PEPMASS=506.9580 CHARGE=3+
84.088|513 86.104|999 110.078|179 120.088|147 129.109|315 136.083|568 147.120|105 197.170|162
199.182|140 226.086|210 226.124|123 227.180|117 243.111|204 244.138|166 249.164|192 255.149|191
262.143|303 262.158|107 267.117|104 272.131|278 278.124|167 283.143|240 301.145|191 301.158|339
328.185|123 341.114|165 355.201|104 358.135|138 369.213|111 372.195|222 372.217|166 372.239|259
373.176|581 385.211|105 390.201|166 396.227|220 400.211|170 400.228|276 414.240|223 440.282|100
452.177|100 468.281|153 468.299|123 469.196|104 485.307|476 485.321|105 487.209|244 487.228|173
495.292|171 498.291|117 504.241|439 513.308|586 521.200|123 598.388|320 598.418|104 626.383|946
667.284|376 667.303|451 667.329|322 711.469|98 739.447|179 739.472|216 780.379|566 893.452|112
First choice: KGDVLLLLYNQDK
ID confidence: near certain, 99%
Alternative assignments: none
Modified residues: none | Calculated mass: 1517.8453 Da | Precursor mass error: +4.5 ppm | Bonds covered: 9 of 12 | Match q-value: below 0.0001 | Observed mass: 1517.852 Da
Fragment annotation: y2-H2O 244.138, y2 262.143, b3-H2O 283.143, b3 301.145, internal DVL 328.185, internal NQD 358.135, y3-H2O 372.195, a4 372.217, y3-NH3 373.176, internal GDVL 385.211, y3 390.201, b4 400.211, a5 485.307, y4-NH3 487.209, b5-H2O 495.292, y4 504.241, b5 513.308, internal YNQD 521.200, a6 598.388, b6 626.383, y5 667.303, a7 711.469, b7 739.472, y6 780.379, y7 893.452

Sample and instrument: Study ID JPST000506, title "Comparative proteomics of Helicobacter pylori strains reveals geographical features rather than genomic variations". Experimental condition: organism: Helicobacter pylori. Enzyme used for proteolysis: trypsin.